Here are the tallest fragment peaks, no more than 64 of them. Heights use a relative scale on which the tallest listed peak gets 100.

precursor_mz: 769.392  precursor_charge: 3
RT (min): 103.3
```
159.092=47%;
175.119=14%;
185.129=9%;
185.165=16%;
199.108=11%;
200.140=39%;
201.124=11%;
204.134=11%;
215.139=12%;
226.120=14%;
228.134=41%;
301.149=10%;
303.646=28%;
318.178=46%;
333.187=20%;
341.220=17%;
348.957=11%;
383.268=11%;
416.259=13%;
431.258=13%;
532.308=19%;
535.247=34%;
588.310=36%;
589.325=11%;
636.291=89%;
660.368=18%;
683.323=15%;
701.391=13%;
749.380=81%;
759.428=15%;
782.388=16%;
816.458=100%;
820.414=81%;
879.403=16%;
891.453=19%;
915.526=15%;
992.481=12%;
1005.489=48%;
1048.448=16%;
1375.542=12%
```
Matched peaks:
ion	m/z
Imm-W	159.092
y1	175.119
int AL	185.129
int NI-CO	200.140
int IS	201.124
int LT	215.139
int NI	228.134
y3	333.187
y5	535.247
y6	636.291
y7	749.380
b6	759.428
y8	820.414
y9	891.453
y10	1005.489
What it could be:
1) MKLISWNIDSLNAALTSDSAR (confidence 90%)
Formula: C99H164N28O33S; Calculated mass: 2305.1736 Da; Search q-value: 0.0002; Precursor neutral mass: 2305.154 Da; Residues the ladder does not order: M1-W6, N7-L11, S17-D18, S19-A20
Apparently also in the isolation window: FANDKNGDWYYLNSDGIALVGVQTINGK (4+), giving y2 204.134, y3 318.178, y4 431.258, y5 532.308, y6 660.368, y8 816.458, y9 915.526, b9 1048.448

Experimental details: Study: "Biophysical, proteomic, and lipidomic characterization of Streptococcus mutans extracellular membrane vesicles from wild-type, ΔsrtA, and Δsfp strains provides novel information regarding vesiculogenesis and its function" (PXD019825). Organism(s): Streptococcus mutans serotype C. Conditions of this sample: material: cytoplasmic membrane; medium: Terleckyj defined medium; genotype: sfp deletion. Proteins were proteolysed with trypsin. Instrument used: Q Exactive HF.